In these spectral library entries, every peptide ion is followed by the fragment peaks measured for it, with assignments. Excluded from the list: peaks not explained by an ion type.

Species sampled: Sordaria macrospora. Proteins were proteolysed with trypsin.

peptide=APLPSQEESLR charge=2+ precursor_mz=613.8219
<pre>
• 102.055|1 = imm E
• 141.102|16 = a2
• 157.098|2 = int PS-CO
• 169.097|39 = b2
• 175.119|3 = y1
• 183.149|8 = int PL-CO
• 185.092|3 = int PS
• 211.144|4 = int PL
• 264.172|2 = b3-H2O
• 282.181|9 = b3
• 375.235|3 = y3
• 464.720|2 = y8-NH3(2+)
• 473.236|31 = y8(2+)
• 504.277|5 = y4
• 529.779|5 = y9(2+)
• 578.305|2 = y10(2+)
• 633.322|4 = y5
• 761.378|5 = y6
• 848.412|17 = y7
• 927.454|2 = y8-H2O
• 928.436|2 = y8-NH3
• 945.464|100 = y8
• 1058.550|15 = y9
</pre>
Probability: 99%

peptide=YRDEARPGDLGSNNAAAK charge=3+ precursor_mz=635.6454
<pre>
• 136.075|16 = imm Y
• 147.113|100 = y1
• 200.139|13 = y2-H2O
• 201.123|15 = y2-NH3
• 218.150|73 = y2
• 270.109|7 = int PGD
• 289.188|50 = y3
• 303.145|10 = b2-NH3
• 396.195|11 = b6(2+)
• 435.199|10 = b3
• 564.239|20 = b4
• 615.804|7 = b11(2+)
• 629.977|10 = precursor-NH3(3+)
• 716.333|39 = b13(2+)
• 732.360|13 = y8
• 764.853|9 = b14-NH3(2+)
• 773.363|75 = b14(2+)
• 808.876|20 = b15(2+)
• 844.396|36 = b16(2+)
• 845.436|17 = y9
• 879.917|11 = b17(2+)
• 1043.459|12 = b9-NH3
• 1060.477|94 = b9
• 1317.636|28 = b12
</pre>
Probability: 99%

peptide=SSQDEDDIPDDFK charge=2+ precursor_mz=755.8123
<pre>
• 120.080|1 = imm F
• 129.102|4 = y1-H2O
• 130.086|3 = y1-NH3
• 147.077|5 = a2
• 147.113|5 = y1
• 157.061|3 = b2-H2O
• 175.071|5 = b2
• 198.087|2 = int SQ-H2O
• 213.087|1 = int PD
• 216.098|5 = int SQ
• 227.066|4 = int DE-H2O
• 244.092|6 = int QD
• 245.076|3 = int DE
• 285.119|7 = b3-H2O
• 294.180|17 = y2
• 303.129|3 = b3
• 328.112|11 = int PDD
• 331.124|2 = int SQD
• 342.093|1 = int DED-H2O
• 360.101|3 = int DED
• 373.135|1 = int QDE
• 400.146|2 = b4-H2O
• 409.209|10 = y3
• 418.155|5 = b4
• 475.181|4 = int PDDF
• 524.229|4 = y4
• 529.188|1 = b5-H2O
• 547.194|1 = b5
• 603.279|7 = y5-H2O
• 621.287|100 = y5
• 659.770|3 = y11-H2O(2+)
• 734.373|15 = y6
• 849.398|11 = y7
• 964.425|18 = y8
• 1075.466|1 = y9-H2O
• 1093.468|12 = y9
• 1208.495|20 = y10
• 1319.517|2 = y11-NH3
</pre>
Probability: 99%